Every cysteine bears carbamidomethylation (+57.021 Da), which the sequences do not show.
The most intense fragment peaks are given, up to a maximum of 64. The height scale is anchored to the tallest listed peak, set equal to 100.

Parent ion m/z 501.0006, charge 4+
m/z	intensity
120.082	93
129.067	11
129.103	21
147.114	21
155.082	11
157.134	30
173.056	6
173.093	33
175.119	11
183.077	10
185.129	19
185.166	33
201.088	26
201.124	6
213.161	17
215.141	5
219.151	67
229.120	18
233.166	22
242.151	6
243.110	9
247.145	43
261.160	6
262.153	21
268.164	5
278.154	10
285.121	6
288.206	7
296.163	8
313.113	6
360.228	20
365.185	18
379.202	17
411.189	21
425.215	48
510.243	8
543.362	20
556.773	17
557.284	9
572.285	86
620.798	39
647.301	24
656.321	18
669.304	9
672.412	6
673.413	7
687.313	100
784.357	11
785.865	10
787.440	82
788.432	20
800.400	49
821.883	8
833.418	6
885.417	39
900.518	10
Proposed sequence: VFLAGDSAGANITHHMTMK (confidence 99%)
Mods: none | Elemental formula: C86H137N25O26S2 | Explained intensity: 40% | Measured neutral mass: 1999.973 Da
Peaks accounted for: 120.082 (imm(F)), 129.103 (y1-H2O+), 147.114 (y1+), 219.151 (a2+), 242.151 (LAG internal), 243.110 (GAN internal), 247.145 (b2+), 278.154 (y2+), 360.228 (b3+), 379.202 (y3+), 510.243 (y4+), 556.773 (y9++), 620.798 (y11++), 647.301 (y5+), 656.321 (y12++), 784.357 (y6+), 785.865 (y15++), 800.400 (b9-H2O+), 885.417 (y7+)

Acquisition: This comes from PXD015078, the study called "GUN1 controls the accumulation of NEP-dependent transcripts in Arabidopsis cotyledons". The sample was sourced from Arabidopsis thaliana. Recorded for this sample: strain: Col-0; genotype: wild type; material: seedlings (cotyledons); treatment: lincomycin; time: 6 days after sowing; extract: soluble protein fraction. The peptides come from proteins digested with trypsin. The experiment used Q Exactive as its mass spectrometer.